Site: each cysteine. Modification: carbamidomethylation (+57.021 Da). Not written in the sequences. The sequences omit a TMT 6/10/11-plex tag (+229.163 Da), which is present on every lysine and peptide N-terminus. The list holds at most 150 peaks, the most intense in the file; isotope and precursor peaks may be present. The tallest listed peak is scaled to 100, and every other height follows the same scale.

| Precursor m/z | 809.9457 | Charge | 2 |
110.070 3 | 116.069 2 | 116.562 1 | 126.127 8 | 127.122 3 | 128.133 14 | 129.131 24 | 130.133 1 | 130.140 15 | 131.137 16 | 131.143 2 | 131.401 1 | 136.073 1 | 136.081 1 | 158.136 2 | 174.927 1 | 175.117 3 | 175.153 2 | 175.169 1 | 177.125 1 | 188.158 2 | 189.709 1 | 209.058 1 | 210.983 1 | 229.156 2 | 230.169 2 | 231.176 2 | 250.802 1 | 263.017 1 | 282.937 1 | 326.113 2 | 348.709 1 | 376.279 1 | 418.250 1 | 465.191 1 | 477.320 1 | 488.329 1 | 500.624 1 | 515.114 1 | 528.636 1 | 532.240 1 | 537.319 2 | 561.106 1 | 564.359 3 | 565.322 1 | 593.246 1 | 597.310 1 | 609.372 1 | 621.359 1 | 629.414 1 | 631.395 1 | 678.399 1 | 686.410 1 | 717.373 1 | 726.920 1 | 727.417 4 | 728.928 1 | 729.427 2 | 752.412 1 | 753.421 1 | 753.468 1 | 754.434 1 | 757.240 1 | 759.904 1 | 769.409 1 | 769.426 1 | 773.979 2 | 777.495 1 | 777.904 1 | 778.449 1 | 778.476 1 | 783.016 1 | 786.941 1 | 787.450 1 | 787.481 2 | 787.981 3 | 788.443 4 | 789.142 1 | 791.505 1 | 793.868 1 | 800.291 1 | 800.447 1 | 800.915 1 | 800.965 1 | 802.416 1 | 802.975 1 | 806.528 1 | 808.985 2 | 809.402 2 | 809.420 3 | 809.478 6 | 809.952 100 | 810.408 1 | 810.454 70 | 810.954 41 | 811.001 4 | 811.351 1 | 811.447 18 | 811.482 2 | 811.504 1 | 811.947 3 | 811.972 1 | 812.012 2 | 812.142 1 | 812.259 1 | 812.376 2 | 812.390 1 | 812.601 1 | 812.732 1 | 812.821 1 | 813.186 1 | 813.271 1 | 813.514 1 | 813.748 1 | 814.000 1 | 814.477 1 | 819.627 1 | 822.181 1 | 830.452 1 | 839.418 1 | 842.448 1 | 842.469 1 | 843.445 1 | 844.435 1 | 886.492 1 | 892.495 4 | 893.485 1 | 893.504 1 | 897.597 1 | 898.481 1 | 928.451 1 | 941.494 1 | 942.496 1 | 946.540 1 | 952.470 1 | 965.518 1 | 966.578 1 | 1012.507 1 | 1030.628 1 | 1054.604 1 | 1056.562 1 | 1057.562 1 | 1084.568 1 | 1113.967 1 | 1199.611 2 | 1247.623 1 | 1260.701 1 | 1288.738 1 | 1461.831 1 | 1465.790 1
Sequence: TSFLVDYSTK (0.90)
Molecular formula: C69[13C]8H121N13[15N]2O22
Bond coverage: 8 of 9
Measured neutral mass: 1617.877 Da
Ions assigned:
  126.127 reporter
  127.122 reporter
  128.133 reporter
  129.131 reporter
  130.133 reporter
  130.140 reporter
  131.137 reporter
  131.143 reporter
  136.073 imm. Y
  230.169 cleaved tag
  376.279 y(1)
  418.250 b(2)
  477.320 y(2)
  537.319 a(3)
  564.359 y(3)
  565.322 b(3)
  678.399 b(4)
  727.417 y(4)
  800.965 parent-18^2
  842.448 y(5)
  843.445 y(5) 13C
  892.495 b(6)
  893.504 b(6) 13C
  1054.604 y(7)

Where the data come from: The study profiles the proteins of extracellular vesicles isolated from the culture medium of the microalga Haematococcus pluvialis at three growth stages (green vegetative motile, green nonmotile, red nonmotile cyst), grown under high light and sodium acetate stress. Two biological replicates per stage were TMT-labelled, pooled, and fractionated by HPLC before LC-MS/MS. Sample conditions: organism: Haematococcus pluvialis; material: extracellular vesicles from culture medium; treatment: high light (350 µmol/m2/s) and sodium acetate (45 mM) stress; extract: exosome protein extraction kit, tryptic peptides; method: TMT labelling, HPLC fractionation, LC-MS/MS. Digestion was done with trypsin.